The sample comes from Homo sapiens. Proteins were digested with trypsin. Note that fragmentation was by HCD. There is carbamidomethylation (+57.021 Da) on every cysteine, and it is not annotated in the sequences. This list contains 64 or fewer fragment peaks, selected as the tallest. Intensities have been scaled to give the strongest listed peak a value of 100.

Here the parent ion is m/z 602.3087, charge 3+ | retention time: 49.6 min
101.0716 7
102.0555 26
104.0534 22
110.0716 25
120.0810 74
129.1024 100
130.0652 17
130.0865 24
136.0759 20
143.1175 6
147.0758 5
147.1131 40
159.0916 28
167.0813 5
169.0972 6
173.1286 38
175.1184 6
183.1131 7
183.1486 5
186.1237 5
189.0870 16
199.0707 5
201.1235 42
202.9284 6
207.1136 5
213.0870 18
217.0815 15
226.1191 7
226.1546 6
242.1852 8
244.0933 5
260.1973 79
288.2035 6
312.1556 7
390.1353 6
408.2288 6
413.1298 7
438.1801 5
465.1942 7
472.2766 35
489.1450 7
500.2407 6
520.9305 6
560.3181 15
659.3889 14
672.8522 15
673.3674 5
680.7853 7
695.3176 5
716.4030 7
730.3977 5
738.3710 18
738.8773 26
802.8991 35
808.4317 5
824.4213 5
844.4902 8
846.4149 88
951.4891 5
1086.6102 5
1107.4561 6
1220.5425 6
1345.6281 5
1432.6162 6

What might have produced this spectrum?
{"ISEMEEELKMLPDLK": "99%"}

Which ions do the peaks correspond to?
imm(E) = 102.0555 | imm(M) = 104.0534 | y1-18 = 129.1024 | y1-17 = 130.0865 | y1 = 147.1131 | a2 = 173.1286 | b2-18 = 183.1131 | int. SE-28 = 189.0870 | int. SE-18 = 199.0707 | b2 = 201.1235 | int. PD = 213.0870 | int. SE = 217.0815 | y2-18 = 242.1852 | y2 = 260.1973 | b3-18 = 312.1556 | int. EME = 390.1353 | y4 = 472.2766 | y11^2 = 672.8522 | y6 = 716.4030 | y12^2 = 738.3710 | y12^2 M+1 = 738.8773 | y13^2 = 802.8991 | y7 = 844.4902 | y14^2 = 846.4149 | y9 = 1086.6102 | b10 = 1220.5425

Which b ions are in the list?
b2 and b10.

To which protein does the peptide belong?
Protein phosphatase 1 regulatory subunit 12A (PPP1R12A, O14974), residues 994 to 1008.

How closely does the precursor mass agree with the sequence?
Theory gives m/z 602.3072; the error is then +2.5 ppm.